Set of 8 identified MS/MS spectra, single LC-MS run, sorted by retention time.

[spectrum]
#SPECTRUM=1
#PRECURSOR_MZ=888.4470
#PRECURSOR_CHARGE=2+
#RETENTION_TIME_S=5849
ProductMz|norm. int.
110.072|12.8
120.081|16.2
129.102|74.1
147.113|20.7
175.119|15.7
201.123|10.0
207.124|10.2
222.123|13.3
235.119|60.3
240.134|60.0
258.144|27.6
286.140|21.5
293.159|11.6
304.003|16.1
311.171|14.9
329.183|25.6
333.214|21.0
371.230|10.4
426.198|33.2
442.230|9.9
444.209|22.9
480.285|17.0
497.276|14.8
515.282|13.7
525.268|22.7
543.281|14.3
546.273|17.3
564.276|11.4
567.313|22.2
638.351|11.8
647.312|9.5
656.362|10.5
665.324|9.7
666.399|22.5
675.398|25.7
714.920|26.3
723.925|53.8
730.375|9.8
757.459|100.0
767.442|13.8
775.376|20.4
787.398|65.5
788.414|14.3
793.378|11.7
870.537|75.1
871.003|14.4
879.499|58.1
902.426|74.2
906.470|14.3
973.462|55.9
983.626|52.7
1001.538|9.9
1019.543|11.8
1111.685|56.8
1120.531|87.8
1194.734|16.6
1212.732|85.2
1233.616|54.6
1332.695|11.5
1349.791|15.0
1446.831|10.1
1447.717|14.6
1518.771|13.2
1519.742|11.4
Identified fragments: 147.113 = y1 +K | 333.214 = y3 +SV | 480.285 = y4 +F | 567.313 = y5 +S | 730.375 = y6 +Y | 787.398 = y7 +G | 902.426 = y8 +N[+0.9840] | 973.462 = y9 +A | 1120.531 = y10 +F | 1233.616 = y11 +I | 1332.695 = y12 +V | 1447.717 = y13 +D | 258.144 = b2 +EK | 329.183 = b3 +A | 444.209 = b4 +D | 543.281 = b5 +V | 656.362 = b6 +I | 129.102 = y1-H2O | 240.134 = b2-H2O | 311.171 = b3-H2O | 426.198 = b4-H2O | 525.268 = b5-H2O | 638.351 = b6-H2O | 515.282 = a5 | 286.140 = ADV internal | 120.081 = imm(F)
Top candidate: EKADVIFAN[+0.9840]GYSFSVK, probability 99%

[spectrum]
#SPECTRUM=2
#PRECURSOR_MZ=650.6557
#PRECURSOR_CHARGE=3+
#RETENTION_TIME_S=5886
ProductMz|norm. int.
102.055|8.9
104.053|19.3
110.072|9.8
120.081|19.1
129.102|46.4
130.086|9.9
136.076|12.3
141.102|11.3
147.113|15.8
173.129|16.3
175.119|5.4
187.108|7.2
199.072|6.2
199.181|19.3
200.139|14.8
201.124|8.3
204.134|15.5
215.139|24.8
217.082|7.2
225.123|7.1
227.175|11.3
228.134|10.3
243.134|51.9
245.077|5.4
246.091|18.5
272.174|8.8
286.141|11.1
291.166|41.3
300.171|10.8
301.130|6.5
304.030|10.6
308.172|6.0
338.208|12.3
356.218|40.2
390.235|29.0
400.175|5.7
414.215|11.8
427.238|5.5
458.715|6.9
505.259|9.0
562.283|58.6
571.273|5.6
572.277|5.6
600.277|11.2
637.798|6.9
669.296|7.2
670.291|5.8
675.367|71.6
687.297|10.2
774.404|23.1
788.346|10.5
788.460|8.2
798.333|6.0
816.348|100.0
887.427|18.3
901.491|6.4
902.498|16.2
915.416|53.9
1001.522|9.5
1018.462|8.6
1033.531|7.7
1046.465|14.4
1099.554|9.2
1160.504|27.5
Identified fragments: 147.113 = y1 +K | 204.134 = y2 +G | 291.166 = y3 +S | 390.235 = y4 +V | 505.259 = y5 +D | 562.283 = y6 +G | 675.367 = y7 +I | 788.460 = y8 +I | 902.498 = y9 +N | 1033.531 = y10 +M | 600.277 = b5 | 687.297 = b6 +S | 816.348 = b7 +E | 915.416 = b8 +V | 1046.465 = b9 +M | 1160.504 = b10 +N | 129.102 = y1-H2O | 130.086 = y1-NH3 | 187.108 = y2-NH3 | 669.296 = b6-H2O | 670.291 = b6-NH3 | 798.333 = b7-H2O | 102.055 = a1 | 572.277 = a5 | 887.427 = a8 | 1018.462 = a9 | 199.072 = ES-H2O internal | 199.181 = II-CO internal | 200.139 = NI-CO internal | 217.082 = ES internal | 227.175 = II internal | 228.134 = NI internal | 246.091 = MN internal | 286.141 = IGD internal | 104.053 = imm(M)
Top candidate: ERANESEVMNIIGDVSGK as its M+2 isotope, probability 99%

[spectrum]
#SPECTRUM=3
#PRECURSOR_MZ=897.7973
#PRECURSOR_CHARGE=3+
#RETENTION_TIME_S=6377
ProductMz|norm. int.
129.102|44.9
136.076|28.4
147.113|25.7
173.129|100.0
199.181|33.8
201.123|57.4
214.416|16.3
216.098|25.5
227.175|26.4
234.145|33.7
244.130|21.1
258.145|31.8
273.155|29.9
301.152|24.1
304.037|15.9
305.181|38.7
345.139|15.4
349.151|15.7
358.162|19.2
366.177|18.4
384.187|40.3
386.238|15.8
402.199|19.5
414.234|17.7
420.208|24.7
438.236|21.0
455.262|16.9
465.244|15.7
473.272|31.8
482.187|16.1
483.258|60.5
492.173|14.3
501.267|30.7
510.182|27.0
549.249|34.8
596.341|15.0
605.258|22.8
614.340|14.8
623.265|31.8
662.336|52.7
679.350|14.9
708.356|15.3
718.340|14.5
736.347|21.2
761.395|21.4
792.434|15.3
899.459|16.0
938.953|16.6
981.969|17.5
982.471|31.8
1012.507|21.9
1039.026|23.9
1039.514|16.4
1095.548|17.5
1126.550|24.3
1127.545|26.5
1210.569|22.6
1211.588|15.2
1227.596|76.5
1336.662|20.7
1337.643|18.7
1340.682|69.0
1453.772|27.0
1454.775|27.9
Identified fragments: 147.113 = y1 +K | 234.145 = y2 +S | 305.181 = y3 +A | 420.208 = y4 +D | 549.249 = y5 +E | 662.336 = y6 +I | 761.395 = y7 +V | 1012.507 = y9 +NH | 1126.550 = y10 +N | 1227.596 = y11 +T | 1340.682 = y12 +I | 1453.772 = y13 +I | 981.969 = y18²⁺ | 201.123 = b2 +SL | 258.145 = b3 +G | 402.199 = b5 +SG | 501.267 = b6 +V | 129.102 = y1-H2O | 1210.569 = y11-NH3 | 384.187 = b5-H2O | 483.258 = b6-H2O | 596.341 = b7-H2O | 173.129 = a2 | 473.272 = a6 | 199.181 = II-CO internal | 216.098 = TN internal | 227.175 = II internal | 244.130 = SGV internal | 301.152 = GSGV internal | 358.162 = IED internal | 136.076 = imm(Y) | 982.471 = y18²⁺ 13C | 1127.545 = y10 13C | 1454.775 = y13 13C
Top candidate: SLGSGVIISSDGYIITNNHVIEDASK as its M+2 isotope, probability 99%

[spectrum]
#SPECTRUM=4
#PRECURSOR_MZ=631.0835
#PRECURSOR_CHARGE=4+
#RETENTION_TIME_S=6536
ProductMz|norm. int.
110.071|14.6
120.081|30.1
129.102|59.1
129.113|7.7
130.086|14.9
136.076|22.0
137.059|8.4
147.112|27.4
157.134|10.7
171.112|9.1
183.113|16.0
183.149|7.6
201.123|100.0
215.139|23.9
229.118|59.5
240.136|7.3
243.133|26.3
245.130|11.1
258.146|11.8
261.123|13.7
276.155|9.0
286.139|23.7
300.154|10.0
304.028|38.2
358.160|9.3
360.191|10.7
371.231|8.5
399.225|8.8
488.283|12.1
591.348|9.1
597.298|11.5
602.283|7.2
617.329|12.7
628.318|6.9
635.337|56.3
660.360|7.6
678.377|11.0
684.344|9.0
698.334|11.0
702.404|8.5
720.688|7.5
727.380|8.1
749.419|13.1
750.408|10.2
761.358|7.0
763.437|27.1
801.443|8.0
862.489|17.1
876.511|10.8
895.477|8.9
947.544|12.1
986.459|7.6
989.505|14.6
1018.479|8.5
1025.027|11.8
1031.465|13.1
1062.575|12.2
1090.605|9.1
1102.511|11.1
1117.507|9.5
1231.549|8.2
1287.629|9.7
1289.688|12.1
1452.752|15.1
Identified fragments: 147.112 = y1 +K | 276.155 = y2 +E | 635.337 = y5 +PYV | 763.437 = y6 +K | 876.511 = y7 +I | 947.544 = y8 +A | 1062.575 = y9 +D | 1289.688 = y11 +NL | 1452.752 = y12 +Y | 895.477 = y15²⁺ +SHL | 989.505 = y17²⁺ +ST | 1025.027 = y18²⁺ +A | 229.118 = b2 +ID | 129.102 = y1-H2O | 130.086 = y1-NH3 | 258.146 = y2-H2O | 617.329 = y5-H2O | 201.123 = a2 | 215.139 = LE-CO internal | 243.133 = LE internal | 261.123 = PY internal | 300.154 = LDA internal | 358.160 = DLE internal | 360.191 = PYV internal | 488.283 = KPYV internal | 110.071 = imm(H) | 136.076 = imm(Y)
Top candidate: IDLEASTSHLYNLDAIKPYVEK as its M+2 isotope, probability 99%

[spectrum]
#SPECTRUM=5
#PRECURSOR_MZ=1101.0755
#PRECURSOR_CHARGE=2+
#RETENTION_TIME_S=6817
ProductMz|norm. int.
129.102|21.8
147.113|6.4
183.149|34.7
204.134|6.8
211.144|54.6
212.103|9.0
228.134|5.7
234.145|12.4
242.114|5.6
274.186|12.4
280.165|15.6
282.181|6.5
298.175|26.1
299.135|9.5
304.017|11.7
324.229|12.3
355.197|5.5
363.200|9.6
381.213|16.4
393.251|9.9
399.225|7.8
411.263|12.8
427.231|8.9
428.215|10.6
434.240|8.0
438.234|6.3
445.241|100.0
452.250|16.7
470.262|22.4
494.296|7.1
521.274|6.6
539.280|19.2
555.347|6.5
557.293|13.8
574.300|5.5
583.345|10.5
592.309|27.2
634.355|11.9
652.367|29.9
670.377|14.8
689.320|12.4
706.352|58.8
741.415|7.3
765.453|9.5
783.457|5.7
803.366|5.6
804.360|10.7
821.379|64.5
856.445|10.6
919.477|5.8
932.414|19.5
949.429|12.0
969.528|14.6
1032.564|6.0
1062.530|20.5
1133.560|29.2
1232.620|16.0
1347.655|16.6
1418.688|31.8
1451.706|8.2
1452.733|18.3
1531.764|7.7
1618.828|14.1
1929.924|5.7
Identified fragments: 147.113 = y1 +K | 234.145 = y2 +S | 445.241 = y4 +PN | 592.309 = y5 +F | 706.352 = y6 +N | 821.379 = y7 +N[+0.9840] | 949.429 = y8 +Q | 1062.530 = y9 +L | 1133.560 = y10 +A | 1232.620 = y11 +V | 1347.655 = y12 +D | 1418.688 = y13 +A | 1531.764 = y14 +I | 211.144 = b2 +IP | 324.229 = b3 +L | 411.263 = b4 +S | 583.345 = b6 +TA | 670.377 = b7 +S | 783.457 = b8 +I | 969.528 = b10 +AD | 129.102 = y1-H2O | 427.231 = y4-H2O | 428.215 = y4-NH3 | 574.300 = y5-H2O | 689.320 = y6-NH3 | 803.366 = y7-H2O | 804.360 = y7-NH3 | 932.414 = y8-NH3 | 393.251 = b4-H2O | 494.296 = b5-H2O | 652.367 = b7-H2O | 765.453 = b8-H2O | 183.149 = a2 | 555.347 = a6 | 212.103 = PN internal | 280.165 = PLS-H2O internal | 298.175 = PLS internal | 299.135 = PNS internal | 399.225 = PLST internal | 470.262 = PLSTA internal | 557.293 = PLSTAS internal
Top candidate: IPLSTASIADVALQN[+0.9840]NFPNSK, probability 95%; or IPLSTASIADVALQNN[+0.9840]FPNSK, probability 5%
Same sequence; the site is what is uncertain.

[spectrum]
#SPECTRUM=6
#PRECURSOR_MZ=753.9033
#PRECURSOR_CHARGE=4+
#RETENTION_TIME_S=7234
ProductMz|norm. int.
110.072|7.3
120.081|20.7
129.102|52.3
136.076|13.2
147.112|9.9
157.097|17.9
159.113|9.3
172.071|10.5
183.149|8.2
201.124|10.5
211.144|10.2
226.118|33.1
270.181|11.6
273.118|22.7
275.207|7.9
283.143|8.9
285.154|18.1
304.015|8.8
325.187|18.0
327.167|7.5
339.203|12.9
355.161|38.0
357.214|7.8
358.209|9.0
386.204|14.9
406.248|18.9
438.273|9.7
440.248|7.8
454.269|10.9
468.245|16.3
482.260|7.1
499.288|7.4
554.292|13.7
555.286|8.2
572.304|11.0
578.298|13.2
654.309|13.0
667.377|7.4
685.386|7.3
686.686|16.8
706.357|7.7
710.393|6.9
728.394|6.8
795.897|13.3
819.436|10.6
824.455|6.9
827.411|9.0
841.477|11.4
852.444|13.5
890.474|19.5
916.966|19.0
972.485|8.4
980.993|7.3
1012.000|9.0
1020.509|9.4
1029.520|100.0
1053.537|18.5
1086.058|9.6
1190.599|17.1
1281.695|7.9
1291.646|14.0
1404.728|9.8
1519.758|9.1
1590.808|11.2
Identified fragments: 147.112 = y1 +K | 275.207 = y2 +K | 406.248 = y3 +M | 578.298 = y5 +GD | 706.357 = y6 +Q | 819.436 = y7 +L | 890.474 = y8 +A | 1053.537 = y9 +Y | 1190.599 = y10 +H | 1291.646 = y11 +T | 1404.728 = y12 +L | 1519.758 = y13 +D | 1590.808 = y14 +A | 795.897 = y14²⁺ | 852.444 = y15²⁺ +I | 916.966 = y16²⁺ +E | 980.993 = y17²⁺ +Q | 1029.520 = y18²⁺ +P | 686.686 = y18³⁺ | 1086.058 = y19²⁺ +L | 157.097 = b2 +GV | 270.181 = b3 +I | 357.214 = b4 +S | 728.394 = b8 | 841.477 = b9 +L | 972.485 = y17-NH3²⁺ | 1020.509 = y18-H2O²⁺ | 339.203 = b4-H2O | 438.273 = b5-H2O | 710.393 = b8-H2O | 824.455 = b9-NH3 | 129.102 = a2 | 172.071 = GN internal | 183.149 = LP-CO internal | 201.124 = IS internal | 211.144 = LP internal | 226.118 = PQ internal | 273.118 = TGN internal | 285.154 = GNL internal | 355.161 = PQE internal | 386.204 = TGNL internal | 468.245 = LPQE internal | 654.309 = PQEIAD internal | 110.072 = imm(H) | 136.076 = imm(Y)
Top candidate: GVISVTGNLLPQEIADLTHYALQGDMKK as its M+1 isotope, probability 99%

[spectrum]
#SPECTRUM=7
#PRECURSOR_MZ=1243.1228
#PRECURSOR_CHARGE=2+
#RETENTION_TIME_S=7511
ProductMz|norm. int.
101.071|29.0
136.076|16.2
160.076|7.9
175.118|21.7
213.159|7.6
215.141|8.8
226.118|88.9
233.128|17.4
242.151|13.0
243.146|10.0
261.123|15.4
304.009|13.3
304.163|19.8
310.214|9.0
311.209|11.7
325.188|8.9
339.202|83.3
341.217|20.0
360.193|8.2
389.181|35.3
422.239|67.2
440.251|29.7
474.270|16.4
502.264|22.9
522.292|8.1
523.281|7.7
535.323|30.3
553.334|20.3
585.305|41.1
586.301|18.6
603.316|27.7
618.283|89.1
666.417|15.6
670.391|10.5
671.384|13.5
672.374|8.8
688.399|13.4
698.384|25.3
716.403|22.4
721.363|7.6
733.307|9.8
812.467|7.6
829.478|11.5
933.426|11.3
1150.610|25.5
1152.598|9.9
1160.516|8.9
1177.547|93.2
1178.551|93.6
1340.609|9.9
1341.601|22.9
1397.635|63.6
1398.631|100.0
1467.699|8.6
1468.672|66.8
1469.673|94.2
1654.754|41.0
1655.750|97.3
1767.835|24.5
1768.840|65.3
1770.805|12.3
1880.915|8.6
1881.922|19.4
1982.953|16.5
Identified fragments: 175.118 = y1 +R | 304.163 = y2 +E | 618.283 = y5 +ANE | 733.307 = y6 +D | 933.426 = y8 +SL | 1177.547 = y10 +PF | 1340.609 = y11 +Y | 1397.635 = y12 +G | 1468.672 = y13 +A | 1654.754 = y14 +W | 1767.835 = y15 +L | 1880.915 = y16 +I | 261.123 = b2 +YP | 389.181 = b3 +Q | 502.264 = b4 +L | 603.316 = b5 +T | 716.403 = b6 +I | 829.478 = b7 +L | 1160.516 = y10-NH3 | 585.305 = b5-H2O | 698.384 = b6-H2O | 233.128 = a2 | 474.270 = a4 | 688.399 = a6 | 339.202 = PQL internal | 440.251 = PQLT internal | 553.334 = PQLTI internal | 666.417 = PQLTIL internal | 101.071 = imm(Q) | 136.076 = imm(Y) | 1178.551 = y10 13C | 1341.601 = y11 13C | 1398.631 = y12 13C | 1469.673 = y13 13C | 1655.750 = y14 13C | 1768.840 = y15 13C | 1881.922 = y16 13C
Top candidate: YPQLTILWAGYPFSLDANEER as its M+2 isotope, probability 99%

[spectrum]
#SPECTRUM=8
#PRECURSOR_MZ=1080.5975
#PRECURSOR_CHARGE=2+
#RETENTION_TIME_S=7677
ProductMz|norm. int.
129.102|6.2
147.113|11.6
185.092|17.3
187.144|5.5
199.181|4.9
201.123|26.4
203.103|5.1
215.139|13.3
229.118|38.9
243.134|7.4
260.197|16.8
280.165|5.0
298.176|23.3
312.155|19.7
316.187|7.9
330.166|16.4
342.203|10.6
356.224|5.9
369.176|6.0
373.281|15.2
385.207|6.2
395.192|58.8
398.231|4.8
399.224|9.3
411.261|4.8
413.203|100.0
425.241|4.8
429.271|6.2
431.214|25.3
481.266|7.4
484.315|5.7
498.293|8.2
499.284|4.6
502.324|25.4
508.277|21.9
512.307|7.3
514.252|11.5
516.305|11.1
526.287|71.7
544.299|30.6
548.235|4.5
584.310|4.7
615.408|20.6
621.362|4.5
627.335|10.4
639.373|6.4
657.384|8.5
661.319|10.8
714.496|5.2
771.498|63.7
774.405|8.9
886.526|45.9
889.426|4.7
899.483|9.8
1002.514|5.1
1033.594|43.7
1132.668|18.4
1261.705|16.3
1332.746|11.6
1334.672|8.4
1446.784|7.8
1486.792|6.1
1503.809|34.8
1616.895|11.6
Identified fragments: 147.113 = y1 +K | 260.197 = y2 +L | 373.281 = y3 +I | 502.324 = y4 +E | 615.408 = y5 +I | 771.498 = y7 +GV | 886.526 = y8 +N[+0.9840] | 1033.594 = y9 +F | 1132.668 = y10 +V | 1261.705 = y11 +E | 1332.746 = y12 +A | 1446.784 = y13 +N | 1503.809 = y14 +G | 1616.895 = y15 +I | 229.118 = b2 +DI | 330.166 = b3 +T | 431.214 = b4 +T | 544.299 = b5 +L | 657.384 = b6 +I | 899.483 = b9 +GNA | 129.102 = y1-H2O | 484.315 = y4-H2O | 1486.792 = y14-NH3 | 312.155 = b3-H2O | 413.203 = b4-H2O | 526.287 = b5-H2O | 639.373 = b6-H2O | 201.123 = a2 | 516.305 = a5 | 185.092 = TT-H2O internal | 187.144 = IT-CO internal | 203.103 = TT internal | 215.139 = IT internal | 243.134 = IE internal | 298.176 = ITT-H2O internal | 316.187 = ITT internal | 342.203 = VIE internal | 385.207 = N[+0.9840]GVI internal | 399.224 = GVIE internal | 429.271 = ITTL internal
Top candidate: DITTLIGNAEVFN[+0.9840]GVIEILK, probability 99%

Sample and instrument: In terms of species, the sample is from Helicobacter cinaedi CCUG 18818 = ATCC BAA-847. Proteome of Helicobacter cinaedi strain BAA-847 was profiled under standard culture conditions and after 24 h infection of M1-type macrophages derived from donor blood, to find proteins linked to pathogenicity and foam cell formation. Recorded for this sample: strain: ATCC BAA-847. Proteins were digested with trypsin. Acquired on Q Exactive HF.